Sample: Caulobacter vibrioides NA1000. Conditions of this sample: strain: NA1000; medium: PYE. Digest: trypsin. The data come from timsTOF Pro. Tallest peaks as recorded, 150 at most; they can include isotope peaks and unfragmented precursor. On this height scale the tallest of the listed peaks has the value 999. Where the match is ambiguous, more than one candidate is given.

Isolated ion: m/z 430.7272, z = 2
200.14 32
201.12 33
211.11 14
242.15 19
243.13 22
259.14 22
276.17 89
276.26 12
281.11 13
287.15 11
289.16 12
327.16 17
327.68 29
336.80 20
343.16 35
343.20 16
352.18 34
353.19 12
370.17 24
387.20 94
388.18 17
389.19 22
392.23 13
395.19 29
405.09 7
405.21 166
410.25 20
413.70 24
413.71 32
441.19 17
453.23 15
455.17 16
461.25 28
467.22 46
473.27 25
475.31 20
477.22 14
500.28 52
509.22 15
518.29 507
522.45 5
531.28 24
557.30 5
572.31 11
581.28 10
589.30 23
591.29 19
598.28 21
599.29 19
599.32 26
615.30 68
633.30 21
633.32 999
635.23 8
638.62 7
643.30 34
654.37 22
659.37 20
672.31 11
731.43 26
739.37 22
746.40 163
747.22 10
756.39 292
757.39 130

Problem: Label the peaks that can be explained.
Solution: 276.17 -> y2+ +TR, 405.21 -> y3+ +E, 518.29 -> y4+ +I, 633.32 -> y5+ +D, 746.40 -> y6+ +L, 343.16 -> b3+ +NLD, 259.14 -> y2-NH3+, 387.20 -> y3-H2O+, 388.18 -> y3-NH3+, 500.28 -> y4-H2O+, 615.30 -> y5-H2O+, 211.11 -> b2-NH3+, 200.14 -> a2+, 243.13 -> int IE

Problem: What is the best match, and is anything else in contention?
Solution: NLDIETR
ID confidence: 0.99

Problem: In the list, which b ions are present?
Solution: b3.

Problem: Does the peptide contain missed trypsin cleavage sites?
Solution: The peptide contains none.

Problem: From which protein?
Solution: DNA ligase (ligA, B8H5Y7), residues 52 to 58.

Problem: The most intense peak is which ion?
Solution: m/z 633.32 is identified as y5+, representing the last 5 residues (DIETR), charge 1+.